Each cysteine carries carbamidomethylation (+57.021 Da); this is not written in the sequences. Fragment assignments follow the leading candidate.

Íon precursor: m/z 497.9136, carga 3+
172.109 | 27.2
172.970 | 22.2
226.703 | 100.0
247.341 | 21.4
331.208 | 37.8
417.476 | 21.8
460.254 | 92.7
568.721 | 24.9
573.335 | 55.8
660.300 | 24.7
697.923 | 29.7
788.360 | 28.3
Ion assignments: 460.254 (y4), 573.335 (y5), 331.208 (y3), 788.360 (b6), 660.300 (b5)
Top hit: KSWEEQMIEVGR
Match confidence: 90%
Molecular formula: C64H102N18O21S | Precursor error: +0.1 ppm | Intensity explained: 49% | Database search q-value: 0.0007 | Protein's organism: Homo sapiens | Measured neutral mass: 1490.719 Da | Specificity: one end was not made by the enzyme

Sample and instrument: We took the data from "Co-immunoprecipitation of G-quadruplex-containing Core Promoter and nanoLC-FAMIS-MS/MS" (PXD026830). The specimen is from Homo sapiens. Conditions of this sample: strain: HEK293T; material: nuclear extract; extract: pull-down with biotinylated G4-containing core promoter DNA; treatment: vehicle (DMSO). Digestion protease: trypsin. Instrument: Orbitrap Exploris 480 (fragmentation by HCD).